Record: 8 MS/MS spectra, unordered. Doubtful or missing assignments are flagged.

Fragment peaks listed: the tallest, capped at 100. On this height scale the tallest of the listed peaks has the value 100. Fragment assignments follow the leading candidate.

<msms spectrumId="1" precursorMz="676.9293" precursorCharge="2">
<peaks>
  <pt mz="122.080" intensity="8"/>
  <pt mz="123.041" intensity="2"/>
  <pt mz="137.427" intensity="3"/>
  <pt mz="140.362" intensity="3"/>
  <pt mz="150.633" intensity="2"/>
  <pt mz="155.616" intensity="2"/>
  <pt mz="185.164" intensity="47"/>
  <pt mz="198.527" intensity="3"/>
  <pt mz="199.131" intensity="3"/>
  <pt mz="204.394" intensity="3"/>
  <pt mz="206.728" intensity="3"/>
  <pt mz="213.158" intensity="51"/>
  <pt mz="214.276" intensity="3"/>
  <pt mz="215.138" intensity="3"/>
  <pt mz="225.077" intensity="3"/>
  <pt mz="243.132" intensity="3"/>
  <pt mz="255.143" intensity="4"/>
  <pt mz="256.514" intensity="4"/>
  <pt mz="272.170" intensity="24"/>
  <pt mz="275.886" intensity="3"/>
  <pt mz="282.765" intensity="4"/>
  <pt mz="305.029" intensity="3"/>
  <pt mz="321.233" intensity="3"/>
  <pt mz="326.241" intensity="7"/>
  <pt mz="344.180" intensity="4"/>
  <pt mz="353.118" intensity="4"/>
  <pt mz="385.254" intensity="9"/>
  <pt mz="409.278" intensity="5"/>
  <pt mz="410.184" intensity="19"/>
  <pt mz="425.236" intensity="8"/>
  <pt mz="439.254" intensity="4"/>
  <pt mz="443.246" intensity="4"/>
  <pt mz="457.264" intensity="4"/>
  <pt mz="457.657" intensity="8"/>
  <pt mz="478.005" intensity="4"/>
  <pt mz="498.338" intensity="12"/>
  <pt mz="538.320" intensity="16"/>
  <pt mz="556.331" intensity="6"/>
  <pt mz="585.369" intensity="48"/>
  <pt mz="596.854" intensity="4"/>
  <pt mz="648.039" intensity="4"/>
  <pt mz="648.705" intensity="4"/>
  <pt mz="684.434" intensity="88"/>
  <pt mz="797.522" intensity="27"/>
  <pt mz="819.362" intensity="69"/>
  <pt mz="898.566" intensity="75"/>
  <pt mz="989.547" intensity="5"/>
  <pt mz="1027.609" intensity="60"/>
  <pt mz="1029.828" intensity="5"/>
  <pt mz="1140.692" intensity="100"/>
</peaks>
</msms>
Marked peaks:
ion	m/z
a_2	185.164
b_2	213.158
int(TI)	215.138
int(LE)	243.132
y_2-NH3	255.143
y_2	272.170
b_3	326.241
int(LET)	344.180
y_3	385.254
int(ETIV)	443.246
int(ILET)	457.264
y_4	498.338
b_5-H2O	538.320
b_5	556.331
y_5	585.369
y_6	684.434
y_7	797.522
y_8	898.566
y_9	1027.609
y_10	1140.692
Rank 1: VILETIVSLLPR
Reliability: very strong, 99%

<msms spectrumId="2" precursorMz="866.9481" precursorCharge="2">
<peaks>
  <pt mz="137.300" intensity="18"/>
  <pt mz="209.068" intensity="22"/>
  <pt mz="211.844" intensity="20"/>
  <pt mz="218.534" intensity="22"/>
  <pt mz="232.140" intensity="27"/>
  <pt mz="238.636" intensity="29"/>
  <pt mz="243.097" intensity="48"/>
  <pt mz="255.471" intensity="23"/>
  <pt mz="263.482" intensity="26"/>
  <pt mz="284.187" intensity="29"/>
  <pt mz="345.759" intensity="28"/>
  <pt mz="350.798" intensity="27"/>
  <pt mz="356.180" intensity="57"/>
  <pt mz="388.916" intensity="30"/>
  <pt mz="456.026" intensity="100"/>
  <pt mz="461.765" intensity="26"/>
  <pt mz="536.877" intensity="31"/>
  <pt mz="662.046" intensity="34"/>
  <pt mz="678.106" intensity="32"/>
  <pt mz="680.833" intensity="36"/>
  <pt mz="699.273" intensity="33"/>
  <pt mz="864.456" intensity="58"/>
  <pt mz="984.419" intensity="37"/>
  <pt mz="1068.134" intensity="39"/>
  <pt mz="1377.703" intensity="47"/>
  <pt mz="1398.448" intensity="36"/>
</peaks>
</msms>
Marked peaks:
ion	m/z
y_2	232.140
b_2	243.097
b_3	356.180
y_8	864.456
y_13	1377.703
Rank 1: (ac)-AELGQQTVDFSALVGR
Reliability: strong, 90%

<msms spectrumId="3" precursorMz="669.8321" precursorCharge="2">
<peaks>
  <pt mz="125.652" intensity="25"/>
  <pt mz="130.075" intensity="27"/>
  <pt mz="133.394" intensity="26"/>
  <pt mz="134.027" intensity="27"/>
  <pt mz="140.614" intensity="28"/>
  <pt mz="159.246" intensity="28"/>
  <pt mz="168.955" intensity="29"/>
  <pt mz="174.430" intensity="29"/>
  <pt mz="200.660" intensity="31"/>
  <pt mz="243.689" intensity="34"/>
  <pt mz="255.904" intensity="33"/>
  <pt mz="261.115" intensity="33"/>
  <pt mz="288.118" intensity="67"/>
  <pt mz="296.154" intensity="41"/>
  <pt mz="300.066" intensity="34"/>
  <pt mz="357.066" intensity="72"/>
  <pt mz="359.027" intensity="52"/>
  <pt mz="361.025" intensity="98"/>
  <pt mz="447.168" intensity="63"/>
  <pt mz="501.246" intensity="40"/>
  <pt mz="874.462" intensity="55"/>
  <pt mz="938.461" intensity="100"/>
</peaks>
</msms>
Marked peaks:
ion	m/z
b_3	288.118
y_8-CH4SO	874.462
y_8	938.461
Rank 1: TEGISTSDIIM(ox)R
Reliability: weak, 60%

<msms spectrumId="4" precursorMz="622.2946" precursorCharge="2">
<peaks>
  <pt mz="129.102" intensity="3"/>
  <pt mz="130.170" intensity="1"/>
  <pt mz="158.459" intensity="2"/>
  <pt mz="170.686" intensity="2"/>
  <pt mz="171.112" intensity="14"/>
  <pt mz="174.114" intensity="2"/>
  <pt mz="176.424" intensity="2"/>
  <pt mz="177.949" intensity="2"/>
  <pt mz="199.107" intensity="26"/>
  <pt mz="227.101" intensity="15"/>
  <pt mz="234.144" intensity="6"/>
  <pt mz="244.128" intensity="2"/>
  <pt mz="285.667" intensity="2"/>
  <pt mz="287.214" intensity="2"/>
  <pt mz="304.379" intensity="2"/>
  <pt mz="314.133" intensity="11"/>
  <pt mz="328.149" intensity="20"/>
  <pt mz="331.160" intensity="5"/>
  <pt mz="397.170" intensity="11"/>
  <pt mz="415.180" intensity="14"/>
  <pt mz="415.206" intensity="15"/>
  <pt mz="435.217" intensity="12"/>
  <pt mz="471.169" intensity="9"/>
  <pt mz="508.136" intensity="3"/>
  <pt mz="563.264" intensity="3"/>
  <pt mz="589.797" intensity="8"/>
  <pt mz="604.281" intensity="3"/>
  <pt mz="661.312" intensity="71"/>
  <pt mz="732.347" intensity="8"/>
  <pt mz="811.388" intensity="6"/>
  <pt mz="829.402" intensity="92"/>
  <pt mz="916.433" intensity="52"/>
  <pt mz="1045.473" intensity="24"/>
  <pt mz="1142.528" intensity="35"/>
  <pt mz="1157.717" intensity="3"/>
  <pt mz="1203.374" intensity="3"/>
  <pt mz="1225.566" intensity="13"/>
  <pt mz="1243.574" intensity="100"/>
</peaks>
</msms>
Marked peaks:
ion	m/z
y_1-H2O	129.102
a_2	171.112
b_2	199.107
int(PE)	227.101
y_2	234.144
int(PES)	314.133
b_3	328.149
y_6^2	331.160
b_4-H2O	397.170
b_4	415.180
y_8^2	415.206
y_4	435.217
y_6	661.312
y_7	732.347
y_8-H2O	811.388
y_8	829.402
y_9	916.433
y_10	1045.473
y_11	1142.528
precursor	1243.574
Rank 1: TPESPAPESNSK
Reliability: very strong, 99%

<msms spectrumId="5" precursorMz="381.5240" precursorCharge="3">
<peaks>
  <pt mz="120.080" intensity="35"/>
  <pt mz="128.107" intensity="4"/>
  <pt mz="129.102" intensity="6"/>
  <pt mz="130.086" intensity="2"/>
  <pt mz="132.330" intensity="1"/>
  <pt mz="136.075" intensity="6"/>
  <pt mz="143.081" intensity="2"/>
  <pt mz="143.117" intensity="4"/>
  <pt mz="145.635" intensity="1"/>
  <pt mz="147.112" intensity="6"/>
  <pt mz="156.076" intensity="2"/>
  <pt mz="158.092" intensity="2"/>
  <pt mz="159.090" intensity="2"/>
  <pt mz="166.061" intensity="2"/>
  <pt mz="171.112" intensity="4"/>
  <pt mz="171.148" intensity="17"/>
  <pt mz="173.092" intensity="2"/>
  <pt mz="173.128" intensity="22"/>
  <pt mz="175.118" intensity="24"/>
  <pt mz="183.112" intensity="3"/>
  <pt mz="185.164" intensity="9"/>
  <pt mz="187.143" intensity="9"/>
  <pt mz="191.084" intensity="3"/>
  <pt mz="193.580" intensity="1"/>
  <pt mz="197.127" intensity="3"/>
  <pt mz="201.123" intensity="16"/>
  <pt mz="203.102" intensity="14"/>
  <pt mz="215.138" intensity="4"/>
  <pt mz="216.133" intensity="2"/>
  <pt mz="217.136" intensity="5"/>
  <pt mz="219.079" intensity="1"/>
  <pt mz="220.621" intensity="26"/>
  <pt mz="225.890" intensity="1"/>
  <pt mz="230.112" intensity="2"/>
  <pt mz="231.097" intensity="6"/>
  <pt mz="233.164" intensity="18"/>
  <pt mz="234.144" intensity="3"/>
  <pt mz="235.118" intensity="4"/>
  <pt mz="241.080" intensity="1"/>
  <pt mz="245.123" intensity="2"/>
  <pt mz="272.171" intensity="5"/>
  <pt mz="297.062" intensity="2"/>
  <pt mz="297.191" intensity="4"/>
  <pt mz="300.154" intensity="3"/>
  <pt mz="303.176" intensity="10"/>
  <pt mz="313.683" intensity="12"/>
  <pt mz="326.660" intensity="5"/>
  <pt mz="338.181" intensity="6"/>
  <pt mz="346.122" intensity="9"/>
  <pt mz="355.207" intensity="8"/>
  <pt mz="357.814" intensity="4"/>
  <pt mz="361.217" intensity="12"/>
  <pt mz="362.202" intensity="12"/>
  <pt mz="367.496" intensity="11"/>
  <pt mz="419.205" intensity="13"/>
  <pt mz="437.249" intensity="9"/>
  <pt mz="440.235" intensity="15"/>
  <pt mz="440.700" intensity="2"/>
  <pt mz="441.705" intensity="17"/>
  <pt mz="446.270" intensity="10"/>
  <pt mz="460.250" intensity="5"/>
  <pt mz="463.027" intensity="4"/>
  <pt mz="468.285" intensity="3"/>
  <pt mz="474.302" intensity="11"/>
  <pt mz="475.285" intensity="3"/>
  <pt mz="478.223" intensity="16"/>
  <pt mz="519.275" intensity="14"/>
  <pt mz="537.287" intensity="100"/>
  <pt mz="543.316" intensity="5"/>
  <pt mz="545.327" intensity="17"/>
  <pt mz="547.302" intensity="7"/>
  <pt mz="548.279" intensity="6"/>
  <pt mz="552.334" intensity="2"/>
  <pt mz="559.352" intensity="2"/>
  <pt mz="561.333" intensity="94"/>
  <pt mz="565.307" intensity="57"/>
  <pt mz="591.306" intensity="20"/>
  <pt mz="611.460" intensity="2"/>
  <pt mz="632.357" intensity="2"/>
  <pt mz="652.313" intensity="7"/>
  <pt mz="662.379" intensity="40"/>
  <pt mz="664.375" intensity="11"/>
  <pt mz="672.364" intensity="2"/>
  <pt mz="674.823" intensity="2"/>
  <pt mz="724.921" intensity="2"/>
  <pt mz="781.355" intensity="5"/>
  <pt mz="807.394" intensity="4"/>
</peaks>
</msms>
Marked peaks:
ion	m/z
Imm-F	120.080
y_1-NH3	158.092
y_1	175.118
y_3^2	220.621
a_2	233.164
y_2	303.176
y_5^2	326.660
int(TED)	346.122
b_3	362.202
y_3	440.235
y_7^2	441.705
y_4-H2O	519.275
y_4	537.287
y_5	652.313
y_6	781.355
Rank 1: FLTEDPHQR
Reliability: very strong, 99%

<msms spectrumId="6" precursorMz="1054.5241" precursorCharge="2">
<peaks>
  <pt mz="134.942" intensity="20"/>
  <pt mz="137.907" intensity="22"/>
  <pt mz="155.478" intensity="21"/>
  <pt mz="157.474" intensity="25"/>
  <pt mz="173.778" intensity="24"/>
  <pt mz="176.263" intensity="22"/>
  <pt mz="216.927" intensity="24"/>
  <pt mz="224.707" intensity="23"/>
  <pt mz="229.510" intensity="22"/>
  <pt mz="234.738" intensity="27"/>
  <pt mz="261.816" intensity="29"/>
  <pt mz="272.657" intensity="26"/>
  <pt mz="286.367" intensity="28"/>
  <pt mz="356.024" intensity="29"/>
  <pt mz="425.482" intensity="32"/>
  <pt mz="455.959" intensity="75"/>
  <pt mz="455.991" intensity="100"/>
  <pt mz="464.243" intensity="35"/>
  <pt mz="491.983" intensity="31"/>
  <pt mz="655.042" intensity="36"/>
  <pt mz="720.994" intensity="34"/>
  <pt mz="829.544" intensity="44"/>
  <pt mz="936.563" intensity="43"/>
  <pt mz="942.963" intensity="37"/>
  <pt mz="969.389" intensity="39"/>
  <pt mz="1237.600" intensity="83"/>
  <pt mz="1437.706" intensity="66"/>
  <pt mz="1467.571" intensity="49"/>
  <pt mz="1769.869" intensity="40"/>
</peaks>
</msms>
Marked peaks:
ion	m/z
y_4	464.243
y_11	1237.600
y_13	1437.706
Rank 1: IEGEELSLDVSEMVITSTR
Reliability: weak, 60%

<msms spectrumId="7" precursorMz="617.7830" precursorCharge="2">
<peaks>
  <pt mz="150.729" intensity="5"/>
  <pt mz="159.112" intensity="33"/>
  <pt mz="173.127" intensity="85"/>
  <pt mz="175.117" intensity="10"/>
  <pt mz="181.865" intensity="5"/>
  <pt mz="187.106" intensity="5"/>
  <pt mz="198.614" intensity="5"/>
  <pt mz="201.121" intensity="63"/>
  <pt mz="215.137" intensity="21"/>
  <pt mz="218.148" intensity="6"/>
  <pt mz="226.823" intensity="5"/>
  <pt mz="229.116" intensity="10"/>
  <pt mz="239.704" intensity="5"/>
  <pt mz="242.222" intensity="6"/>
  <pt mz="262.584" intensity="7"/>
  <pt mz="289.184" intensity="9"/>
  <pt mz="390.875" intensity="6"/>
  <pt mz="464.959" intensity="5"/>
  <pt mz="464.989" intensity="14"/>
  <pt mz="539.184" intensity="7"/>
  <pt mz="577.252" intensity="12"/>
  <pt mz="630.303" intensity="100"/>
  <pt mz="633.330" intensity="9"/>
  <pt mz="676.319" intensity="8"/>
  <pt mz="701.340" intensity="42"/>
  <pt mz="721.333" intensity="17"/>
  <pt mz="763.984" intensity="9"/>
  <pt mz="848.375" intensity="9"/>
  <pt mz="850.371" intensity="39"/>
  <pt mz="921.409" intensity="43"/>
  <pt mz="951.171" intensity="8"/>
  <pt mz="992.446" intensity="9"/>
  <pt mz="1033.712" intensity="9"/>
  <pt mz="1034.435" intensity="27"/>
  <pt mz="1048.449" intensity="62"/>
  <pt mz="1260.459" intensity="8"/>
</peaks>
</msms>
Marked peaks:
ion	m/z
a_2	173.127
b_2	201.121
y_2	218.148
y_3	289.184
y_6	630.303
y_7	701.340
y_8	848.375
y_10	1034.435
Rank 1: SLADM(ox)APDEAAK
Reliability: very strong, 99%

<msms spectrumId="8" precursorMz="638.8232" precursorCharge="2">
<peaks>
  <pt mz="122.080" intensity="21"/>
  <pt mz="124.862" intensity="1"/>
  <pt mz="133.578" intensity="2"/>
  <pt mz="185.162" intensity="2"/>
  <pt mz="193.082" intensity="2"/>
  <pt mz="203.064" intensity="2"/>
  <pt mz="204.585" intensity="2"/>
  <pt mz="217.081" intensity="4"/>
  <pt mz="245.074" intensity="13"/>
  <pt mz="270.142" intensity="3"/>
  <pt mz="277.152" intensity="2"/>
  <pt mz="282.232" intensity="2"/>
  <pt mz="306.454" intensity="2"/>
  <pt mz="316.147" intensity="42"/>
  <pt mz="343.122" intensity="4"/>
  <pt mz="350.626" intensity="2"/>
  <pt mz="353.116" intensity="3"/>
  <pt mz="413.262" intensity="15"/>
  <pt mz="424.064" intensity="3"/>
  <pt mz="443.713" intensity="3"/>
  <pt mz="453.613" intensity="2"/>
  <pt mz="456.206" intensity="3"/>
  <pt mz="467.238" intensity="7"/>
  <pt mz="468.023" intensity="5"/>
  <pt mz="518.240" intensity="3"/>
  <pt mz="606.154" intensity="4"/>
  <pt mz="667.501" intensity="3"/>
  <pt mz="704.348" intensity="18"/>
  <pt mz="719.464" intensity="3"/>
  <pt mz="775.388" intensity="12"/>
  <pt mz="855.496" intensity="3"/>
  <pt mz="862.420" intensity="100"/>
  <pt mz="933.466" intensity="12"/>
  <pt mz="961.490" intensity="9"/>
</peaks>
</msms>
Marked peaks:
ion	m/z
b_2	203.064
int(ES)	217.081
b_3	316.147
y_7	704.348
y_8	775.388
y_9	862.420
y_10	961.490
Rank 1: SDLVSAGNAESVK
Reliability: strong, 90%

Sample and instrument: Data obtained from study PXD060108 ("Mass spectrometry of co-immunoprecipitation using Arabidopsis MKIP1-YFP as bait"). The sample material stems from Arabidopsis thaliana. Proteolytic enzyme: trypsin. Instrument: Q Exactive. Multiply charged fragments may be listed at their singly charged m/z, since the data were charge-deconvoluted.